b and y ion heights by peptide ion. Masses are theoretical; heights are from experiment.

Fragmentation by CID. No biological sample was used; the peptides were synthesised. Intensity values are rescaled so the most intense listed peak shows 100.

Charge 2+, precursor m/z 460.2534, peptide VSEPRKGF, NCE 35
166.086 3 y1
187.108 8 b2
223.108 5 y2
285.156 1 b5++
302.682 20 y5++
316.150 3 b3
349.203 3 b6++
351.203 2 y3
367.203 20 y6++
377.714 10 b7++
410.719 100 y7++
507.304 1 y4
569.304 2 b5
604.357 89 y5
697.399 6 b6
733.399 26 y6
754.421 1 b7
820.431 18 y7

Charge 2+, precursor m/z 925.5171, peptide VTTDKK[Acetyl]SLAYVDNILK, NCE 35
260.197 1 y2
373.281 14 y3
417.198 6 b4
458.261 1 b8++
487.324 32 y4
493.779 2 b9++
524.805 3 y9++
545.293 13 b5
575.311 3 b10++
602.351 22 y5
682.359 6 b12++
701.419 28 y6
715.398 48 b6
717.422 53 y12++
739.380 10 b13++
774.935 14 y13++
795.922 24 b14++
802.430 16 b7
825.459 32 y14++
852.464 9 b15++
864.483 49 y7
875.983 23 y15++
915.515 100 b8
935.520 37 y8
986.552 35 b9
1048.604 33 y9
1135.636 82 y10
1149.615 25 b10
1248.683 14 b11
1305.741 71 y11
1363.710 41 b12
1433.836 5 y12
1477.753 12 b13
1548.863 1 y13
1590.837 11 b14
1703.921 9 b15

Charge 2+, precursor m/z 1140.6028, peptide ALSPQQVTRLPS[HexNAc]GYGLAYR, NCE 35
409.219 7 y3
491.277 1 b9++
497.272 3 b5
522.303 8 y4
547.819 5 b10++
579.325 13 y5
625.330 7 b6
724.399 6 b7
728.383 4 y11++
742.388 9 y6
769.912 8 b13++
778.907 3 y12++
799.410 21 y7
825.446 2 b8
828.441 11 y13++
851.444 3 b14++
879.955 2 b15++
892.471 8 y14++
936.497 8 b16++
956.500 8 y15++
981.548 69 b9
1005.026 34 y16++
1048.542 33 y17++
1053.547 4 b18++
1089.521 10 y8
1094.632 64 b10
1105.084 6 y18++
1186.574 100 y9
1191.684 4 b11
1299.658 66 y10
1455.759 2 y11
1481.796 6 b12
1538.817 6 b13
1556.807 7 y12
1701.881 6 b14
1758.902 4 b15
1783.934 2 y14
1871.986 6 b16
1943.023 7 b17

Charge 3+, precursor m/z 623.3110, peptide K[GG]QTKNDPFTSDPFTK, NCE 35
248.160 3 y2
357.698 4 b5++
371.204 9 b2
398.198 3 y7++
415.212 35 b6++
463.738 13 b7++
471.732 2 y8++
472.251 5 b3
492.282 100 y4
520.258 53 y9++
537.272 30 b8++
577.772 5 y10++
587.796 33 b9++
600.346 4 b4
607.309 5 y5
631.312 4 b10++
634.793 1 y11++
688.826 100 b11++
694.341 27 y6
698.841 3 y12++
714.389 3 b5
737.352 1 b12++
749.365 19 y13++
795.388 56 y7
810.886 2 b13++
813.394 2 y14++
829.416 52 b6
861.410 8 b14++
942.457 12 y8
1039.510 19 y9
1073.537 2 b8